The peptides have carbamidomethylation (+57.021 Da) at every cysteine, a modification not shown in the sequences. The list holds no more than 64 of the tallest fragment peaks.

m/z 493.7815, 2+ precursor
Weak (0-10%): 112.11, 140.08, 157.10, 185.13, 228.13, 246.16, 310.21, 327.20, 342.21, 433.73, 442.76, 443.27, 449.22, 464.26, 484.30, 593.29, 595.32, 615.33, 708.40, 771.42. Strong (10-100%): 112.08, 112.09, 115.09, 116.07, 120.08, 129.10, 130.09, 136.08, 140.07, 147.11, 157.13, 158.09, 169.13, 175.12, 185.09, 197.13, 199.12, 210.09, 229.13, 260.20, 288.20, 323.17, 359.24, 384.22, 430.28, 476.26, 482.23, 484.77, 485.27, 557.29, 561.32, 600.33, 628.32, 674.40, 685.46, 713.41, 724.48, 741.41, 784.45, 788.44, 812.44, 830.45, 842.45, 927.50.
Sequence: [+42.0106]-RNLMALAR
Conf.: 0.99
Molecular formula: C41H75N15O11S
Explained intensity: 55%
Backbone bonds with an ion: 7 of 7
Protein match: Synaptic vesicle membrane protein VAT-1 homolog (VAT1, Q99536)
Position in protein: 296-303
Residues whose order the peaks leave open: none
Fragment assignments: 112.09 -> immonium R-NH3; 157.13 -> internal AL-CO; 158.09 -> y1-NH3; 175.12 -> y1; 185.13 -> internal AL; 199.12 -> b1; 228.13 -> internal NL; 229.13 -> y2-NH3; 246.16 -> y2; 342.21 -> y3-NH3; 359.24 -> y3; 430.28 -> y4; 484.77 -> precursor-H2O++; 485.27 -> precursor-NH3++; 557.29 -> b4; 561.32 -> y5; 600.33 -> a5; 628.32 -> b5; 674.40 -> y6; 713.41 -> a6; 741.41 -> b6; 771.42 -> y7-NH3; 784.45 -> a7; 788.44 -> y7; 812.44 -> b7

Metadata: Origin (species): Homo sapiens. The peptides come from proteins digested with trypsin. Fragmentation mode: HCD.